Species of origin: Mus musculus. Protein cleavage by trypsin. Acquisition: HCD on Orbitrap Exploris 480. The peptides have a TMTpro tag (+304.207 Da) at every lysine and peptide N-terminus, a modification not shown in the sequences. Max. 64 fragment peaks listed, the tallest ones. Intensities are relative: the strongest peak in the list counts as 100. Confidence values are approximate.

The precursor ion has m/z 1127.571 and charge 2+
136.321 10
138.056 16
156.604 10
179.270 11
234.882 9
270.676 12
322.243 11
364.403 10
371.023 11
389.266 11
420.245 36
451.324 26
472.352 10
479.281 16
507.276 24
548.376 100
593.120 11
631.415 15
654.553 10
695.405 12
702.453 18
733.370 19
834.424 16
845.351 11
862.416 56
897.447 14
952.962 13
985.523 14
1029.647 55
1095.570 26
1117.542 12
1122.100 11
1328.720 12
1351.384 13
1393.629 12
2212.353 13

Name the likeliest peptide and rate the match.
{"DSPEEPSAENQAM(+15.99)PK": "99%"}

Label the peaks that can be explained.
[(420.25, "b1"), (451.32, "y1"), (479.28, "a2"), (507.28, "b2"), (548.38, "y2"), (631.42, "y3-64"), (695.41, "y3"), (702.45, "y4-64"), (733.37, "b4"), (834.42, "a5"), (862.42, "b5"), (1095.57, "precursor-64^2+"), (1117.54, "b8"), (1328.72, "y10-64")]

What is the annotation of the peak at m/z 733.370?
The ion b4 accounts for m/z 733.370: the first 4 residues (DSPE), charge 1+.

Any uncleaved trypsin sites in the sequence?
None.

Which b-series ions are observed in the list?
b1, b2, b4, b5 and b8.